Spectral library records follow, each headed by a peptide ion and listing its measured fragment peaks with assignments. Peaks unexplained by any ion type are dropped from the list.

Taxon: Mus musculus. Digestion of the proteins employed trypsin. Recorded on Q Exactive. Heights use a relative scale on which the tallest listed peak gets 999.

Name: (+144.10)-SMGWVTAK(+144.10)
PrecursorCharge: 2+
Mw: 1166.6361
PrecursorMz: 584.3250
mz_values: [145.108,159.092,201.123,204.145,216.113,232.141,244.108,291.215,335.186,343.176,345.172,362.252,363.182,375.148,420.204,445.289,463.300,544.359,562.369,575.322,578.288,606.283,677.357,705.352,748.448,787.459,788.389,805.471,806.398,936.511]
intensity_values: [321,150,37,173,37,378,112,874,82,40,27,594,121,65,455,56,999,44,539,39,503,324,37,188,154,23,76,315,35,200]
assignment: ["intact tag","imm W","internal-VT","a1+","internal-GW-CO","b1+","internal-GW","y1+","a2+","internal-GWV","b2-H2O+","y2+","b2+","internal-MGW","b3+","y3-H2O+","y3+","y4-H2O+","y4+","precursor-H2O++","a4+","b4+","a5+","b5+","y5+","y6-H2O+","b6-H2O+","y6+","b6+","y7+"]
Confidence in the match: firm, 99%

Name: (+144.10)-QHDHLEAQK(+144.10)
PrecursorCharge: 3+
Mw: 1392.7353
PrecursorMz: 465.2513
mz_values: [110.071,145.108,215.138,223.155,225.098,243.133,251.150,253.093,263.130,273.168,291.214,322.653,331.660,382.231,388.201,401.263,402.246,410.227,419.273,452.722,490.311,525.254,601.344,619.353,634.316,644.303,662.313,732.440]
intensity_values: [999,349,86,88,119,75,86,151,96,192,924,114,718,54,102,126,369,115,295,75,626,980,232,500,159,137,261,210]
assignment: ["imm H","intact tag","internal-LE-CO","internal-HL-CO","internal-HD-CO","internal-LE","internal-HL","internal-HD","b3++","b1+","y1+","b4-H2O++","b4++","a2+","b5++","y2-H2O+","y2-NH3+","b2+","y2+","b6++","y3+","b3+","y4-H2O+","y4+","a4+","b4-H2O+","b4+","y5+"]
Confidence in the match: firm, 99%

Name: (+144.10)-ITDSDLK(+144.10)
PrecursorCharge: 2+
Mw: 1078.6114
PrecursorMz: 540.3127
mz_values: [145.108,217.082,230.198,258.193,291.214,359.240,404.299,419.140,456.258,474.268,519.326,531.308,543.291,561.300,588.349,606.358,658.317,676.327,721.385,789.412,804.423,822.433]
intensity_values: [482,25,120,144,482,30,999,36,16,243,70,74,18,42,20,364,47,328,148,36,52,514]
assignment: ["intact tag","internal-TD","a1+","b1+","y1+","b2+","y2+","internal-TDSD","b3-H2O+","b3+","y3+","precursor-H2O++","b4-H2O+","b4+","y4-H2O+","y4+","b5-H2O+","b5+","y5+","b6+","y6-H2O+","y6+"]
Confidence in the match: good, 85%
Alternative assignments: (+144.10)-LTDSDLK(+144.10), speculative, 15%